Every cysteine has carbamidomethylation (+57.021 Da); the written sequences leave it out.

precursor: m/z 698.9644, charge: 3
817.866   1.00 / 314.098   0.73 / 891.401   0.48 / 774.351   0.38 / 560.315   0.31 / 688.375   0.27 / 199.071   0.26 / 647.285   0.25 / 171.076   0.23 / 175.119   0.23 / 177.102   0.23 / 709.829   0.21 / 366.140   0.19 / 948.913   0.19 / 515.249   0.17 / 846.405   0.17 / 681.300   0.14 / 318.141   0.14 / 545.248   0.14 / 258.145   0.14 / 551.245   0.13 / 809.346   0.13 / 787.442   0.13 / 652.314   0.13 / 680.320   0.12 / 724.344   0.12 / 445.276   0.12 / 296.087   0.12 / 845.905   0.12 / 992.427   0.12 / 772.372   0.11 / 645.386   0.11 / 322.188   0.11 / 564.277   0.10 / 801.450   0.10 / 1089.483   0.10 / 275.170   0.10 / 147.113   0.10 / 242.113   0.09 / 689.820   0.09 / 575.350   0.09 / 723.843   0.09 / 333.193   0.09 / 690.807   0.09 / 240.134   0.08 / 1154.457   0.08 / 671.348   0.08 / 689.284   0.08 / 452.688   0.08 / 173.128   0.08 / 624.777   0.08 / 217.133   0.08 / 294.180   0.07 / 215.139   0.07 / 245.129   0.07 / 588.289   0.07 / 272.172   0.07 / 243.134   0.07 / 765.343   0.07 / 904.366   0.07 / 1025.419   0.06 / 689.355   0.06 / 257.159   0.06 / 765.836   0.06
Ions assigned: {"y1": 147.113, "a2": 171.076, "b2": 199.071, "y2-H2O": 257.159, "y2-NH3": 258.145, "y2": 275.170, "b3-H2O": 296.087, "b3": 314.098, "y4": 445.276, "y10 2+": 588.289, "y11 2+": 652.314, "y12 2+": 709.829, "y13-H2O 2+": 765.343, "y13-NH3 2+": 765.836, "y13 2+": 774.351, "y14-NH3 2+": 809.346, "y14 2+": 817.866, "y15 2+": 891.401, "y16 2+": 948.913}
Match: [Delta:H(2)C(2)]-DGDFSEDQSRDEQDAVQK
Match confidence: 0.85
Calculated mass: 2093.8774 Da
Mass error: -2.9 ppm
Explained intensity: 46%
Cleavages seen: 10 of 17
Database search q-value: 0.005
Neutral mass: 2093.871 Da
Residues whose order the peaks leave open: D1-G2, S9-D14, A15-V16

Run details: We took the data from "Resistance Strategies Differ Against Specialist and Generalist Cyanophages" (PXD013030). Conditions of this sample: organism: Synechococcus; treatment: cyanophage infection. The protease used was trypsin. MS/MS on Q Exactive, fragmentation by HCD.